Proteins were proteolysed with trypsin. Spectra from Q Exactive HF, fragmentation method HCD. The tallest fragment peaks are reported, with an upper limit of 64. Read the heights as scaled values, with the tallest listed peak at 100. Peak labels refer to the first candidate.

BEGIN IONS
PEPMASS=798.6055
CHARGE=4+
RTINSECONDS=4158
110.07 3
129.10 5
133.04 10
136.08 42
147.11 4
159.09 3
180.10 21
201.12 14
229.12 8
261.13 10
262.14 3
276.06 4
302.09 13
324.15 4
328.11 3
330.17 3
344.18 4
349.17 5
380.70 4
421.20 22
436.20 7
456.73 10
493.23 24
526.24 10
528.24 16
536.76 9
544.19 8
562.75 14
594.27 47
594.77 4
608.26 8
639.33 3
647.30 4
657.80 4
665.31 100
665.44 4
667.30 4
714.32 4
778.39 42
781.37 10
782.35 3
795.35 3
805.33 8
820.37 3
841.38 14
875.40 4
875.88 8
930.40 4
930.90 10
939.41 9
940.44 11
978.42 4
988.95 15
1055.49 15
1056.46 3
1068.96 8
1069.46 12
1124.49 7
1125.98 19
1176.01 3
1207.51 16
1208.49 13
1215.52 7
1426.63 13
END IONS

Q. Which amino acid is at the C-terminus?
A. K = lysine.

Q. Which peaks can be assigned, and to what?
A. 110.07 [immonium H]; 129.10 [y1-H2O]; 133.04 [immonium C(cam)]; 136.08 [immonium Y]; 147.11 [y1]; 159.09 [immonium W]; 201.12 [LS internal]; 261.13 [b2]; 262.14 [y2]; 276.06 [DC[+57.0215] internal]; 324.15 [WH internal]; 349.17 [y3]; 380.70 [y8-H2O²⁺]; 421.20 [b8²⁺]; 436.20 [y4]; 493.23 [y5]; 526.24 [b5]; 528.24 [b10²⁺]; 594.27 [y6]; 608.26 [b11²⁺]; 639.33 [b6]; 647.30 [y7-H2O]; 657.80 [b12²⁺]; 665.31 [y7]; 778.39 [y8]; 782.35 [y14²⁺]; 805.33 [b20³⁺]; 841.38 [b8]; 875.40 [y15²⁺]; 930.40 [y16-H2O²⁺]; 930.90 [y16-NH3²⁺]; 939.41 [y16²⁺]; 940.44 [b9]; 988.95 [b17²⁺]; 1055.49 [b10]; 1068.96 [b18²⁺]; 1069.46 [b18²⁺ isotope]; 1125.98 [b19²⁺]; 1176.01 [y20²⁺]; 1207.51 [b20²⁺]; 1215.52 [b11]; 1426.63 [y13]

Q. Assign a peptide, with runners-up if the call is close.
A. IM[+15.9949]AGHLSDVDC[+57.0215]VQWHPNC[+57.0215]NYIATGSSDK
P(correct): 0.99

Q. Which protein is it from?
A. Transcription initiation factor TFIID subunit 5 (TAF5, Q6S7B0), residues 497 to 524; number of other genes with the same peptide: 2.

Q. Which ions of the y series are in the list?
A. y1, y2, y3, y4, y5, y6, y7, y8, y13, y14, y15, y16 and y20.